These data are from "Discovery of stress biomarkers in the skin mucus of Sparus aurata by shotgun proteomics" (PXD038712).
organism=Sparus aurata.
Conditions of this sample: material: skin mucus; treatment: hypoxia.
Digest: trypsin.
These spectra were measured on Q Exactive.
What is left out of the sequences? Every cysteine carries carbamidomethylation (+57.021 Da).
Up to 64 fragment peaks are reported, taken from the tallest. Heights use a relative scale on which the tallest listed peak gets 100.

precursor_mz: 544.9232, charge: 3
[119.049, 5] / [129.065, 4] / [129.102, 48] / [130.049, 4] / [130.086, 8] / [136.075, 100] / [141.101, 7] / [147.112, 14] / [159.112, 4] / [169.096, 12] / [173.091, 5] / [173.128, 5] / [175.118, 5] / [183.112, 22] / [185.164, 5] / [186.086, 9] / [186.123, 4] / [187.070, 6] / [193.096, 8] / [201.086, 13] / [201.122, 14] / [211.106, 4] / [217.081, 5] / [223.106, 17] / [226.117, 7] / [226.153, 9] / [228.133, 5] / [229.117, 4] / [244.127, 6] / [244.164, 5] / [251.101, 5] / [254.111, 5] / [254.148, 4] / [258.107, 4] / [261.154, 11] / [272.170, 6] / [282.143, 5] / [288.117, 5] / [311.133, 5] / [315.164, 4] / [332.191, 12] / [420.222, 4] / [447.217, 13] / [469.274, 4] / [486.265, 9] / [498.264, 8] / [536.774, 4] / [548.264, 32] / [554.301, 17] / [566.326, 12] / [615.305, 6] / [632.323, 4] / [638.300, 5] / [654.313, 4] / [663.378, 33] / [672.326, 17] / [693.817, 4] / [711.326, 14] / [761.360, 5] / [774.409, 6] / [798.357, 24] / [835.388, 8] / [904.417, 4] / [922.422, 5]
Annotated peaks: y1 +K at 147.11, y2 +N at 261.15, y3 +A at 332.19, y4 +D at 447.22, y5 +T at 548.26, y6 +Y at 711.33, y7 +S at 798.36, b5 at 486.27, b6 +E at 615.31, b7 +G at 672.33, b8 +Y at 835.39, b9 +S at 922.42, y1-H2O at 129.10, y1-NH3 at 130.09, y2-NH3 at 244.13, y3-NH3 at 315.16, b7-H2O at 654.31, b9-H2O at 904.42, int AE-CO at 173.09, int GQ at 186.09, int EG at 187.07, int AE at 201.09, int TD at 217.08, int YS-CO at 223.11, int YS at 251.10, int AEG at 258.11, int TDA at 288.12, imm Y at 136.08
Peptide candidates:
1. KTGQAEGYSYTDANK	0.99
PTMs: none; Calculated monoisotopic mass: 1631.7427 Da; Share of listed intensity explained: 60%; Observed mass: 1631.748 Da; Residues whose order the peaks leave open: K1-A5